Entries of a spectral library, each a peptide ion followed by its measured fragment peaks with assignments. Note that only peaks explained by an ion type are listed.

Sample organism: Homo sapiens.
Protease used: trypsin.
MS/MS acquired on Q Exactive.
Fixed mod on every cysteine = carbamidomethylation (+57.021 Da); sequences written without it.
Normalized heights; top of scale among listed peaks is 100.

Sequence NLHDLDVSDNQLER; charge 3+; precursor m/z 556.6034
175.119   44% "y1"; 304.160   16% "y2"
417.243   37% "y3"; 480.218   13% "b4"
481.203   19% "internal HDLD"; 593.299   13% "b5"
659.345   38% "y5"; 708.329   100% "b6"
757.349   15% "y6-NH3"; 774.374   26% "y6"
807.395   21% "b7"; 844.375   19% "y7-NH3"
861.409   46% "y7"
ID confidence: 99%

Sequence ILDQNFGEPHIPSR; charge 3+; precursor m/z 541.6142
175.119   25% "y1"; 199.180   34% "a2"
227.175   10% "b2"; 359.203   72% "y3"
472.286   14% "y4"; 520.271   7% "y9++"
706.400   100% "y6"; 892.463   36% "y8"
1039.517   17% "y9"
ID confidence: 99%